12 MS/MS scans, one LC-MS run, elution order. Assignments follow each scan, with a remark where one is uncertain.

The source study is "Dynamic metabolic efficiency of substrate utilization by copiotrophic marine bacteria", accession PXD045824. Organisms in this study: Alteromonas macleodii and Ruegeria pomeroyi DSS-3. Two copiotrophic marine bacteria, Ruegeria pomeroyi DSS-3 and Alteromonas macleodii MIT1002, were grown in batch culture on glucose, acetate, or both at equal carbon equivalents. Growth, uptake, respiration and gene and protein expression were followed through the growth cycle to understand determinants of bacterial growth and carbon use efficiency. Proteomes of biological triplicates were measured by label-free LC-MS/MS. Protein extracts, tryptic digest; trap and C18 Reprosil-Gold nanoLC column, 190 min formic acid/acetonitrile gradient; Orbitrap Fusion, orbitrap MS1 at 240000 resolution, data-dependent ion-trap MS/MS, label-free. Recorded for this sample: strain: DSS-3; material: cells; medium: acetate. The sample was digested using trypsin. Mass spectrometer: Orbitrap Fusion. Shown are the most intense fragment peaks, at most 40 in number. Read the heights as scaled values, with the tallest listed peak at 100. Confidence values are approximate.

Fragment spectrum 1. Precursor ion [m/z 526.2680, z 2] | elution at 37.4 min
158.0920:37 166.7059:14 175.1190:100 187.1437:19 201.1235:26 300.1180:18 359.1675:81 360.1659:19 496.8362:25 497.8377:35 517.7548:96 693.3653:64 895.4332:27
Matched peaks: 175.1190 is y1; 693.3653 is y7; 895.4332 is y9; 359.1675 is b3; 158.0920 is y1-NH3; 517.7548 is precursor-NH3^2+
Top candidate: RSDAFAATGR, probability 0.60 or something else, probability 0.40

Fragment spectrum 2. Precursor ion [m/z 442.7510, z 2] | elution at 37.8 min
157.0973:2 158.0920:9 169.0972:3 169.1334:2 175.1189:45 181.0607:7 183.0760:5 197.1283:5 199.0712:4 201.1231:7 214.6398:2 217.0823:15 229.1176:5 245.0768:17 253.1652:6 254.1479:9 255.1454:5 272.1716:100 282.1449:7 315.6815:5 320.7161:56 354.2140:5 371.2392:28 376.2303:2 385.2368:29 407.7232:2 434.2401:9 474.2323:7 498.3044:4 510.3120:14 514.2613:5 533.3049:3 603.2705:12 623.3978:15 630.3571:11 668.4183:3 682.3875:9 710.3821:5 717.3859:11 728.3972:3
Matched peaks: 175.1189 is y1; 371.2392 is y3; 320.7161 is y5^2+; 385.2368 is y6^2+; 245.0768 is b2; 514.2613 is b4; 710.3821 is b6; 158.0920 is y1-NH3; 354.2140 is y3-NH3; 510.3120 is y4-NH3; 623.3978 is y5-NH3; 376.2303 is y6-H2O^2+; 217.0823 is a2; 682.3875 is a6; 434.2401 is precursor-NH3^2+; 169.1334 is int. PV-CO; 197.1283 is int. PV
Top candidate: DELRPVR, probability 0.60 or something else, probability 0.40

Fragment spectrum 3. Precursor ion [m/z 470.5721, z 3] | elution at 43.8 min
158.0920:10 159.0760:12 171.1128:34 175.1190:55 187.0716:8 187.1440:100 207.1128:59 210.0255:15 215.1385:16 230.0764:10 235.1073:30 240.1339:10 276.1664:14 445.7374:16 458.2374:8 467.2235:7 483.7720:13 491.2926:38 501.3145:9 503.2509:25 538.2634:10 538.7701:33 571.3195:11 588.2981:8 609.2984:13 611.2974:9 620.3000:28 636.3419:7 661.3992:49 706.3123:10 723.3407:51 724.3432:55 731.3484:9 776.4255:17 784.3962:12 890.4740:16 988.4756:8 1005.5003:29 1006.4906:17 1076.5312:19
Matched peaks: none
Top candidate: no reliable match

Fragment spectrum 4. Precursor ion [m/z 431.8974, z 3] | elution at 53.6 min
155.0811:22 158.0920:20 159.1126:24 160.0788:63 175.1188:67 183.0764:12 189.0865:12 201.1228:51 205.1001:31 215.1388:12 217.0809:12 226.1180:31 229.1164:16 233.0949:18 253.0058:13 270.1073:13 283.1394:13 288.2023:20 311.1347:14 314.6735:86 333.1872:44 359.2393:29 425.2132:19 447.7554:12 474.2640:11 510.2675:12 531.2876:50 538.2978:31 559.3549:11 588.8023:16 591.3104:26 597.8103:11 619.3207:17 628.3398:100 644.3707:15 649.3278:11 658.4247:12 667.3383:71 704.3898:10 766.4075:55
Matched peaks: 175.1188 is y1; 425.2132 is y3; 538.2978 is y4; 667.3383 is y5; 766.4075 is y6; 447.7554 is y7^2+; 597.8103 is y10^2+; 229.1164 is b2; 158.0920 is y1-NH3; 649.3278 is y5-H2O; 588.8023 is y10-H2O^2+; 510.2675 is b5-H2O; 201.1228 is a2
Top candidate: VEGNKVELSYR, probability 0.90
Chemical formula: C56H92N16O19
Theoretical neutral mass: 1292.6725 Da
Probable second peptide in the scan: MTPGDLAR (2+), giving 233.0949 is b2; 359.2393 is y3; 474.2640 is y4; 531.2876 is y5; 628.3398 is y6

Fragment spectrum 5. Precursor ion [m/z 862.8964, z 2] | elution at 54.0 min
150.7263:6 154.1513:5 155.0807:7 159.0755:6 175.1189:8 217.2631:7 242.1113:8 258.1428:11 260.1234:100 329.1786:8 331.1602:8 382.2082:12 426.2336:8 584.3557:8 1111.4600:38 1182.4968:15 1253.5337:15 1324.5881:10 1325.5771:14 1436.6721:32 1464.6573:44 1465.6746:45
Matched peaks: none
Top candidate: unknown

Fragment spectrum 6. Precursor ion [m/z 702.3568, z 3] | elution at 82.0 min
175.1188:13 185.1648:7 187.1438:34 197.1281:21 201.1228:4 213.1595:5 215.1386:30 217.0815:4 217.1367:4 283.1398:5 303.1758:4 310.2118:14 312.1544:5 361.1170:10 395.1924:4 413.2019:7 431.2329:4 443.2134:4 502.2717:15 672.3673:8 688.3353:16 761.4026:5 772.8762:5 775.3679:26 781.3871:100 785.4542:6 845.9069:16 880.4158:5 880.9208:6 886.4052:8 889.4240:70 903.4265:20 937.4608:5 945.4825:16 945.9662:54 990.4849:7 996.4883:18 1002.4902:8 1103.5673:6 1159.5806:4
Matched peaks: 175.1188 is y1; 945.9662 is y16^2+; 215.1386 is b2; 945.4825 is b8; 937.4608 is y16-NH3^2+; 197.1281 is b2-H2O; 413.2019 is b4-NH3; 187.1438 is a2
Top candidate: TLSQRIDMVRDDASGVWR, probability 0.60 or something else, probability 0.40

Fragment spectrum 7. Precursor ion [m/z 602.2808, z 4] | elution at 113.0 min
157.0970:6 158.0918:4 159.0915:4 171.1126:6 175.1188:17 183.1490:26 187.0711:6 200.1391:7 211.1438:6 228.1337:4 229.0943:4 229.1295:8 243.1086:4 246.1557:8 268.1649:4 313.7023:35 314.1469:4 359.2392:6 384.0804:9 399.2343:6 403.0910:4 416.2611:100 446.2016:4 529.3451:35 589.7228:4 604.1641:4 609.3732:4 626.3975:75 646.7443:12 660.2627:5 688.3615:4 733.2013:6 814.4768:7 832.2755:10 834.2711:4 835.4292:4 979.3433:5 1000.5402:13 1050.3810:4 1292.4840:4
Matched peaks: none
Top candidate: no peptide assigned

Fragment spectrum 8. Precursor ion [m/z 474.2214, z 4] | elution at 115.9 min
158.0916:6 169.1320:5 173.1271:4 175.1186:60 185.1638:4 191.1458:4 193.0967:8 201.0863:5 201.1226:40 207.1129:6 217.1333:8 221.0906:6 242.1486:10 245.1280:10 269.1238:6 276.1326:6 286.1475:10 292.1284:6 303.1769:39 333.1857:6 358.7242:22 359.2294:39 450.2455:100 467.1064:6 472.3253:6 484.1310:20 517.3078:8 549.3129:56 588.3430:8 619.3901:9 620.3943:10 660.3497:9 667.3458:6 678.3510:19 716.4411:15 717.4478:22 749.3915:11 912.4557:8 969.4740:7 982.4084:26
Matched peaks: none
Top candidate: no reliable match

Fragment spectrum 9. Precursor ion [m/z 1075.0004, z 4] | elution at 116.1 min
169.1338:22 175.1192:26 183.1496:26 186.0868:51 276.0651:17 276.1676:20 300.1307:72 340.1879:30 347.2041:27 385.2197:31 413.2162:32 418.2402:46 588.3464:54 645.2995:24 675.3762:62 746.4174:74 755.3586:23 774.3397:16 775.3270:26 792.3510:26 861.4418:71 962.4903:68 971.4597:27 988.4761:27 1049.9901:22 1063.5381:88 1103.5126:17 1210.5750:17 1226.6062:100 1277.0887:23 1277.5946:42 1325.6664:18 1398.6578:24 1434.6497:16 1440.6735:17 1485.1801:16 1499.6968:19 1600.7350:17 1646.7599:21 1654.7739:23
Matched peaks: none
Top candidate: no confident match

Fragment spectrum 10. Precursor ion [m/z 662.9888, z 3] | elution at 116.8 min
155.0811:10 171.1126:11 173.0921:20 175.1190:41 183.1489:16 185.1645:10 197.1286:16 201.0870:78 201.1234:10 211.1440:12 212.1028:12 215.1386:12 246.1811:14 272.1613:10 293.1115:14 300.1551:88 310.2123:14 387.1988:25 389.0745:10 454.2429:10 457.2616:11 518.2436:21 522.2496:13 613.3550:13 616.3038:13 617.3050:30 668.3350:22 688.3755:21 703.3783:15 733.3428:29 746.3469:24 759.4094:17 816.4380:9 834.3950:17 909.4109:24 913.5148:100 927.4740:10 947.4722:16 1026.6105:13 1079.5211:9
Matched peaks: none
Top candidate: no confident match

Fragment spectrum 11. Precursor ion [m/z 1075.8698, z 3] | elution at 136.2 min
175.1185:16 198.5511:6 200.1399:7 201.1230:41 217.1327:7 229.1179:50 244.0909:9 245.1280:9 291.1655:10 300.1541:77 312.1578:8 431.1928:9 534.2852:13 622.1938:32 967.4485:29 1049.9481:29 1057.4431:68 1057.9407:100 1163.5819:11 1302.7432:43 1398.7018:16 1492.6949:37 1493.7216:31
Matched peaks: none
Top candidate: unassigned
Seems to contain ions of: DLAMAGGAGQGGGAETHEVGGVPFLAQVLSGVSGK (3+), giving 229.1179 is b2; 291.1655 is y3; 300.1541 is b3; 431.1928 is b4; 534.2852 is y6; 1302.7432 is y13

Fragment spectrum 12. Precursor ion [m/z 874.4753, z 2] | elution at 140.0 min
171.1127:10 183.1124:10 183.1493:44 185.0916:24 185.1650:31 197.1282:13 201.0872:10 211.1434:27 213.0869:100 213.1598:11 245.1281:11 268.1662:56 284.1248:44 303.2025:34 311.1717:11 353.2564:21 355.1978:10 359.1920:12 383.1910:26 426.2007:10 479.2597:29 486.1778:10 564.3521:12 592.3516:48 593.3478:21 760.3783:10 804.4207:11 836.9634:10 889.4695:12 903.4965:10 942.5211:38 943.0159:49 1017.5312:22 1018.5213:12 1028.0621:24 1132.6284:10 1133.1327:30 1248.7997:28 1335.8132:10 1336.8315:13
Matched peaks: none
Top candidate: unidentified